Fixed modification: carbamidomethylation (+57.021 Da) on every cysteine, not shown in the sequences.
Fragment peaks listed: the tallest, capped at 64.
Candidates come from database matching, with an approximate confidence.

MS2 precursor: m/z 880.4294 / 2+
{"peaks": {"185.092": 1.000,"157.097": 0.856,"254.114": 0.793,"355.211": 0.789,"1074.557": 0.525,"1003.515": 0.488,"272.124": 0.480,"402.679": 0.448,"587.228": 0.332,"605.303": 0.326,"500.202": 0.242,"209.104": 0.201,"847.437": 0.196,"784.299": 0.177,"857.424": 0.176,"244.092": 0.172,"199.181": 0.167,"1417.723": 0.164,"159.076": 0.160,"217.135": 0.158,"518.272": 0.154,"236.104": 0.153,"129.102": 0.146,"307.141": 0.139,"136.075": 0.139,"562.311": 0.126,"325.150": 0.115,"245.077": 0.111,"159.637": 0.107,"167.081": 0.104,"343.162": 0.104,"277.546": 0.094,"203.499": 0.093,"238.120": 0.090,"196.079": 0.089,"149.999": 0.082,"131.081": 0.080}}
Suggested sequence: SPSAEDVAGVLESYHAK [almost certain]
Chemical formula: C76H118N20O28
Calculated mass: 1758.8424 Da
Intensity explained: 75%
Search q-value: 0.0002
From protein: 3-hydroxyisobutyryl-CoA hydrolase, mitochondrial (Hibch, Q8QZS1)
Neutral mass: 1758.844 Da
Identified fragments: 185.092 = b2, 157.097 = a2, 254.114 = b3-H2O, 355.211 = y3, 1074.557 = y10, 1003.515 = y9, 272.124 = b3, 587.228 = b6, 605.303 = y5, 500.202 = internal PSAED, 209.104 = internal HA, 847.437 = y7, 159.076 = internal SA, 518.272 = y4, 129.102 = y1-H2O, 136.075 = Y immonium, 325.150 = b4-H2O, 245.077 = internal ED, 167.081 = b2-H2O, 343.162 = b4, 131.081 = internal SA-CO

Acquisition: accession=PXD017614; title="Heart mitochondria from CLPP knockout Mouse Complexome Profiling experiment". The sample derives from Mus musculus. Recorded for this sample: material: heart mitochondria; extract: digitonin, BN-PAGE gel slices. Protease for the digest: trypsin. The mass spectrometer was Q Exactive. Processing: isotope clusters collapsed and converted to charge 1; other peaks left as measured.